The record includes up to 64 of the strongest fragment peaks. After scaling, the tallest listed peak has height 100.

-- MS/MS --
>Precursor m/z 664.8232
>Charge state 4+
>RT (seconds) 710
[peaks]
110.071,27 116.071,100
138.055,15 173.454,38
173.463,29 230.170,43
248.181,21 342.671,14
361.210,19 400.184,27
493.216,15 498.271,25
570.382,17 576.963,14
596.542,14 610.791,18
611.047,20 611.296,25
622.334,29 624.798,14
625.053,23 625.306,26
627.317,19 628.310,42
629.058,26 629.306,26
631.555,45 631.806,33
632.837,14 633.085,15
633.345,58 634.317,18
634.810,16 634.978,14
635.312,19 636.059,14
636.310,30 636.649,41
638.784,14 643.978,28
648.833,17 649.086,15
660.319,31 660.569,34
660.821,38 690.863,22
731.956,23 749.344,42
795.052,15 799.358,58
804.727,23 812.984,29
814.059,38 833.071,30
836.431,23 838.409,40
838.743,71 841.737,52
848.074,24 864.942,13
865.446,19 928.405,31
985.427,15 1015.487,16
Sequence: (+229.16)-MHEGDEGPGHHHK(+229.16)PGLGEGTP plus a sodium ion in place of a proton (+21.982 Da), site not determined
Estimated probability: 90%
Observed mass: 2655.264 Da
Peak annotations:
m/z 116.07: y1
m/z 749.34: y8
m/z 622.33: y10 2+
m/z 690.86: y11 2+
m/z 836.43: y14 2+
m/z 864.94: y15 2+
m/z 576.96: y15 3+
m/z 1015.49: y18 2+
m/z 361.21: b1
m/z 498.27: b2
m/z 627.32: b3
m/z 342.67: b4 2+
m/z 799.36: b5
m/z 400.18: b5 2+
m/z 928.41: b6
m/z 985.43: b7
m/z 493.22: b7 2+
m/z 638.78: b10 2+
m/z 636.65: b13 3+
m/z 795.05: b18 3+
m/z 814.06: b19 3+
m/z 660.32: precursor-H2O 4+
m/z 660.57: precursor-NH3 4+
m/z 110.07: immonium H
m/z 230.17: cleaved tag
m/z 660.82: precursor-NH3 4+ 13C
m/z 865.45: y15 2+ 13C

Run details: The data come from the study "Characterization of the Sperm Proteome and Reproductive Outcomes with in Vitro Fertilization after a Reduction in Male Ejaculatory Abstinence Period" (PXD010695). Sample origin: Homo sapiens. The sample: material: sperm from semen; clinical group: normal. Proteolysis was carried out with trypsin. Spectra from Orbitrap Fusion, fragmentation method HCD.